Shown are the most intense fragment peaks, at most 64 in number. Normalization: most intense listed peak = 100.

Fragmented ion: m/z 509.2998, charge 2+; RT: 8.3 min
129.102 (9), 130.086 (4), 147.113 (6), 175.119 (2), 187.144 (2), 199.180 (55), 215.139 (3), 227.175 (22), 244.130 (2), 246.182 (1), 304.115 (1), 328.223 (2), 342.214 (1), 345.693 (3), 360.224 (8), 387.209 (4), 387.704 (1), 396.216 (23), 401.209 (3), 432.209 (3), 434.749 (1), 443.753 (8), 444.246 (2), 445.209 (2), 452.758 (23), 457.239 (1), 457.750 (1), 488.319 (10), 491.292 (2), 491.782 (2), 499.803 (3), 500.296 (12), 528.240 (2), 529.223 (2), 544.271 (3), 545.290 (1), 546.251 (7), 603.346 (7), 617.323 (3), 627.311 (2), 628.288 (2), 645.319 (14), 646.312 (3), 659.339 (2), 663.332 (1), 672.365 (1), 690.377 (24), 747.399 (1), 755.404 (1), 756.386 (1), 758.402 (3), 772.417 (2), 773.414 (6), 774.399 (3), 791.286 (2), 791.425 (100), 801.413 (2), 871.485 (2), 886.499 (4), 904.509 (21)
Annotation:
147.113,y(1) +K
246.182,y(2) +V
360.224,y(3) +N
488.319,y(4) +K
603.346,y(5) +D
690.377,y(6) +S
345.693,y(6) 2+
791.425,y(7) +T
396.216,y(7) 2+
904.509,y(8) +L
452.758,y(8) 2+
227.175,b(2) +IL
328.223,b(3) +T
772.417,b(7)
871.485,b(8) +V
129.102,y(1)-H2O
130.086,y(1)-NH3
342.214,y(3)-H2O
672.365,y(6)-H2O
773.414,y(7)-H2O
774.399,y(7)-NH3
387.209,y(7)-H2O 2+
387.704,y(7)-NH3 2+
886.499,y(8)-H2O
443.753,y(8)-H2O 2+
444.246,y(8)-NH3 2+
199.180,a(2)
500.296,precursor-H2O 2+
187.144,int LT-CO
215.139,int LT
244.130,int DK
304.115,int TSD
432.209,int TSDK
457.239,int DKNV
Matches: {"ILTSDKNVK": 0.99}
Modifications: none | Backbone bonds with an ion: 8 of 8 | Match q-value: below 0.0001 | Protein: Succinate--CoA ligase [ADP-forming] subunit beta (sucC, B2UMH5) | Residues: 311-319 | Organism: Akkermansia muciniphila | Precursor neutral mass: 1016.585 Da | Order not shown by the fragments: none

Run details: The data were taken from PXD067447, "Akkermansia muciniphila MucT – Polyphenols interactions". The sample was taken from Akkermansia muciniphila ATCC BAA-835. enzyme=trypsin. Instrument and fragmentation method: Orbitrap Exploris 480, HCD.